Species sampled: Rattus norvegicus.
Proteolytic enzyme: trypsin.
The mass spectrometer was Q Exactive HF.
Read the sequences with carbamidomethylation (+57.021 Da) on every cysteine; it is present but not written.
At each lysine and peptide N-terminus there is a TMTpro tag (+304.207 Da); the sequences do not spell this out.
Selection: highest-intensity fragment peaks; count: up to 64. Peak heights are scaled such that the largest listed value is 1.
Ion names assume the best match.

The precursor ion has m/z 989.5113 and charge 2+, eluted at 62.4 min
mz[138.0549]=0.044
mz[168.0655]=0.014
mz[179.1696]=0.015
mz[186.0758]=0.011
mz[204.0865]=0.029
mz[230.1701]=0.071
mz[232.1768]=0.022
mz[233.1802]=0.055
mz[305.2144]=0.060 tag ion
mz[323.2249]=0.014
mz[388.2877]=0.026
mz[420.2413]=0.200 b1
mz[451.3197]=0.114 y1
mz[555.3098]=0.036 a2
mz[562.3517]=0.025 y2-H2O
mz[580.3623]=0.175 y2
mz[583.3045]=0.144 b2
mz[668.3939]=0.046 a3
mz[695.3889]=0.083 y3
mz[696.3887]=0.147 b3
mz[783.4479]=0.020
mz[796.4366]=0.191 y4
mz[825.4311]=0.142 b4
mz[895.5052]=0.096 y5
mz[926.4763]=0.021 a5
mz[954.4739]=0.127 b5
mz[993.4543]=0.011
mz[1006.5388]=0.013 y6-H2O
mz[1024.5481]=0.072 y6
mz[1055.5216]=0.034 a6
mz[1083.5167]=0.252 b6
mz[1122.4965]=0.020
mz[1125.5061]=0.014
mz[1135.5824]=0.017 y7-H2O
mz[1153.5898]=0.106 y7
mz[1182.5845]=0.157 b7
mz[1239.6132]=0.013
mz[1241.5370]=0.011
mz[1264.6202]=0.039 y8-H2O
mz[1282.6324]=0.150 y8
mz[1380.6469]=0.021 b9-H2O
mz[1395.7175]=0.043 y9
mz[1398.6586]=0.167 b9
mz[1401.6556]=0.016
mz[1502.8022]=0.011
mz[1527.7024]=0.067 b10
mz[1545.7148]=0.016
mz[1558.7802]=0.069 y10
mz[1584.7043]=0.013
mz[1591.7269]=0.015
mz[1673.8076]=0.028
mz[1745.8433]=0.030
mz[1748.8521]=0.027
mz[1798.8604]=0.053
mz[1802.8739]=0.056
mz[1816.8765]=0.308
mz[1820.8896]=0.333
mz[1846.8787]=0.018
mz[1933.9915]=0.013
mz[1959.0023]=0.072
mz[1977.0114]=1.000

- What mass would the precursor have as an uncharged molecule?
  Taking the proton mass 1.00728 off the m/z and then multiplying by 2 gives 1977.008 Da.

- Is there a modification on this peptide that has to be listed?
  No reportable modification.

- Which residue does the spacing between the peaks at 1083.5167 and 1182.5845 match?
  That is a gap of 99.0678, so it matches valine (V) (residue mass 99.0684).

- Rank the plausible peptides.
  DYIEEEVTDEK
Certainty: 0.99

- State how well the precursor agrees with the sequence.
  Expected m/z 989.5111; deviation +0.2 ppm.